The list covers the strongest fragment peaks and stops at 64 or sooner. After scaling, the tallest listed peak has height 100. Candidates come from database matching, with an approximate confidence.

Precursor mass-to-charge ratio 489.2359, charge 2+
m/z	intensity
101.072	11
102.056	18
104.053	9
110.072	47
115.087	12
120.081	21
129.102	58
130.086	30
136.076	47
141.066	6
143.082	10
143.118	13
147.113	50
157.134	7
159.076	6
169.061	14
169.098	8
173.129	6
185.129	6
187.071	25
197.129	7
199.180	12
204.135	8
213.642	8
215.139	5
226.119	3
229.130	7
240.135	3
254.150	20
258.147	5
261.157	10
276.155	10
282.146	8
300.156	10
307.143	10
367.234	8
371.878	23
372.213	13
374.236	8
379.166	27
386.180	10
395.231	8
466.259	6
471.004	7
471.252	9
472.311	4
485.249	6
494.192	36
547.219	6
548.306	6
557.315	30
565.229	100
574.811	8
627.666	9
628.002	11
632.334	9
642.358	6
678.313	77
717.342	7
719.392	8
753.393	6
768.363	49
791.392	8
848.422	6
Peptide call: EGILADCEK - very high
Formula: C40H68N10O16S; Theoretical neutral mass: 976.4535 Da; Error: +3.8 ppm; Explained intensity: 49%; Bond coverage: 8 of 8; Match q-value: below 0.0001; Protein's organism: Mus musculus; Observed mass: 976.457 Da; Order not shown by the fragments: none
Matched peaks: 565.229 [y5], 678.313 [y6], 129.102 [y1-18], 147.113 [y1], 494.192 [y4], 130.086 [y1-17], 379.166 [y3], 187.071 [b2], 102.056 [a1], 169.061 [b2-18], 276.155 [y2], 300.156 [b3], 282.146 [b3-18], 791.392 [y7], 395.231 [b4-18], 157.134 [int. LA-28], 848.422 [y8], 547.219 [y5-18], 159.076 [a2], 185.129 [int. LA], 258.147 [y2-18]

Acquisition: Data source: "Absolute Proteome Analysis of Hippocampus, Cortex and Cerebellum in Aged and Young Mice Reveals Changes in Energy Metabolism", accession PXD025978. Source organism: Mus musculus. Sample conditions: strain: C57BL/10J; extract: SDS lysate, MED FASP LysC and trypsin digest. The sample was digested using trypsin. Data were collected with HCD fragmentation on Q Exactive HF.